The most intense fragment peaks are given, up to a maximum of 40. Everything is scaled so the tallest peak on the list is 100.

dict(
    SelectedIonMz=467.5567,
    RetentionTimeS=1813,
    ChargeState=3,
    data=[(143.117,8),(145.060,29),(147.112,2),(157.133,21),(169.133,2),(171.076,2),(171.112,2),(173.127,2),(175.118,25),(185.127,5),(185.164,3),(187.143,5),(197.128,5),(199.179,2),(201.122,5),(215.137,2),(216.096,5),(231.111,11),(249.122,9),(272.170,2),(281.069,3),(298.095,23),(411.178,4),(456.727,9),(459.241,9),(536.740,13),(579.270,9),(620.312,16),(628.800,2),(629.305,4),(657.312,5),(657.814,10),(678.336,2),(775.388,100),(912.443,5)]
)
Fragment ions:
145.060: b2
157.133: internal AI-CO
169.133: internal PV-CO
175.118: y1
185.127: internal AI
197.128: internal PV
216.096: b3
272.170: y2
298.095: internal C(cam)H
411.178: internal IC(cam)H
456.727: y7 2+
536.740: y8 2+
579.270: y4
628.800: y10 2+
657.312: y11 2+
678.336: y5
775.388: y6
912.443: y7
Top hit: SGAIC(cam)HPVFC(cam)PR (confidence 99%)
Modifications: carbamidomethylation on C5 and carbamidomethylation on C10 | Chemical formula: C60H93N19O16S2 | Mass error: -0.5 ppm | Residues whose order the peaks leave open: F9-C10

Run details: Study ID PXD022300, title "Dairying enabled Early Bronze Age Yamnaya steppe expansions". Ancient dental calculus from individuals of the western Eurasian steppe, from the Eneolithic to the Late Bronze Age, was analysed by shotgun palaeoproteomics. The aim was to detect dietary milk proteins and their animal source, and to test whether dairying began at the start of the Early Bronze Age. Each run is one individual's calculus extract. Conditions of this sample: organism: Homo sapiens; material: dental calculus (ancient). Digestion: trypsin. The instrument used was Q Exactive HF.